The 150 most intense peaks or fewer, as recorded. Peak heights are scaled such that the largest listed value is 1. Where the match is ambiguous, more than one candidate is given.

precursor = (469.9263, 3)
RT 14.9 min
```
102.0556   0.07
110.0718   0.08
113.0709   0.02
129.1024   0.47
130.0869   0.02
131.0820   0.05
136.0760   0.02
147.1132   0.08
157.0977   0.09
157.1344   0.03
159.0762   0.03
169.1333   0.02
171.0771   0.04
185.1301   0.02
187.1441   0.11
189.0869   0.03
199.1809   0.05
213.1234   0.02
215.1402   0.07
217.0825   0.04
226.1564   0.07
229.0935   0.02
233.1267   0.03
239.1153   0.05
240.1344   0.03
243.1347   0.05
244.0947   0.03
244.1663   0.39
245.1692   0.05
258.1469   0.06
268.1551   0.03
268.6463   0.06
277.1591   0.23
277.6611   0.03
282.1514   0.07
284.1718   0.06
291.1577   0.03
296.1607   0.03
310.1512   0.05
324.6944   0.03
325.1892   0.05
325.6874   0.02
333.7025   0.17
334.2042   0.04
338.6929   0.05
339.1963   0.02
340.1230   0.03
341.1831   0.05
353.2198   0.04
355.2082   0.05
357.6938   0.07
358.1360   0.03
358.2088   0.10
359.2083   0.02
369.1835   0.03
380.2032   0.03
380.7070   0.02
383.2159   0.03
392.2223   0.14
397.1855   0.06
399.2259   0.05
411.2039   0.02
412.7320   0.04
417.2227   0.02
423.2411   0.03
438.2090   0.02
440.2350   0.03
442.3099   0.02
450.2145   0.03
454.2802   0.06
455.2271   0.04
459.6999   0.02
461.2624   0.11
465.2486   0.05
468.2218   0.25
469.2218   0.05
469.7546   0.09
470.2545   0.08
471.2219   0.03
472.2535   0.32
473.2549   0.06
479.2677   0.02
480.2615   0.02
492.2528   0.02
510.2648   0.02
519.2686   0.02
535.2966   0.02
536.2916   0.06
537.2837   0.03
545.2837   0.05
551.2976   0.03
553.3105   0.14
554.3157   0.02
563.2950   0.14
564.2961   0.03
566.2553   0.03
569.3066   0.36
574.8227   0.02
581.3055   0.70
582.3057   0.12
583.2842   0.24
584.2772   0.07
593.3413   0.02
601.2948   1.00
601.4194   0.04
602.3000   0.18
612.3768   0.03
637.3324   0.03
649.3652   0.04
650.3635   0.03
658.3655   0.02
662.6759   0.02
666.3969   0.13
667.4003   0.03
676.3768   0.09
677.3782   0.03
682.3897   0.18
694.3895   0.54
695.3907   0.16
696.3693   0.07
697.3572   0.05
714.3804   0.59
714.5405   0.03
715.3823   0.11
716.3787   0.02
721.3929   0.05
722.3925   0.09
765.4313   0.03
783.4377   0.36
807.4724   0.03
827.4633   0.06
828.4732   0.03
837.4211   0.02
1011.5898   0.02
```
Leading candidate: GTTHALLIENNPK 99%
PTMs: none | Chemical formula: C61H102N18O20 | Calculated monoisotopic mass: 1406.7518 Da | Cleavages seen: 11 of 12 | Protein's organism: Methanococcus maripaludis | Peptide ends: one end was not made by the enzyme
Fragment matches: 147.11 y(1), 244.17 y(2), 358.21 y(3), 472.25 y(4), 601.29 y(5), 714.38 y(6), 357.69 y(6)^2, 827.46 y(7), 1011.59 y(9), 574.82 y(10)^2, 159.08 b(2), 397.19 b(4), 468.22 b(5), 581.31 b(6), 291.16 b(6)^2, 694.39 b(7), 807.47 b(8), 129.10 y(1)-H2O, 130.09 y(1)-NH3, 226.16 y(2)-H2O, 341.18 y(3)-NH3, 455.23 y(4)-NH3, 583.28 y(5)-H2O, 696.37 y(6)-H2O, 697.36 y(6)-NH3, 450.21 b(5)-H2O, 563.30 b(6)-H2O, 282.15 b(6)-H2O^2, 676.38 b(7)-H2O, 338.69 b(7)-H2O^2, 131.08 a(2), 553.31 a(6), 666.40 a(7), 157.13 int(AL-CO), 185.13 int(AL), 215.14 int(IE-CO), 229.09 int(NN), 239.12 int(TH), 243.13 int(IE), 244.09 int(EN), 310.15 int(THA), 358.14 int(ENN), 471.22 int(IENN), 102.06 immonium E, 110.07 immonium H, 245.17 y(2)+i, 339.20 b(7)-H2O^2+i, 469.22 b(5)+i, 473.25 y(4)+i, 554.32 a(6)+i, 564.30 b(6)-H2O+i, 582.31 b(6)+i, 602.30 y(5)+i, 667.40 a(7)+i, 677.38 b(7)-H2O+i, 695.39 b(7)+i, 715.38 y(6)+i, 828.47 y(7)+i

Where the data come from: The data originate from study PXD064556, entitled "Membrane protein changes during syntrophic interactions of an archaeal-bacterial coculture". The study covers Nitratidesulfovibrio vulgaris str. Hildenborough and Methanococcus maripaludis S2. Sample details: treatment: monoculture; material: whole cells; medium: CCMA medium, anaerobic, 37 °C; time: stationary phase. Digestion was done with trypsin. Instrument: Orbitrap Exploris 480; fragmentation: HCD.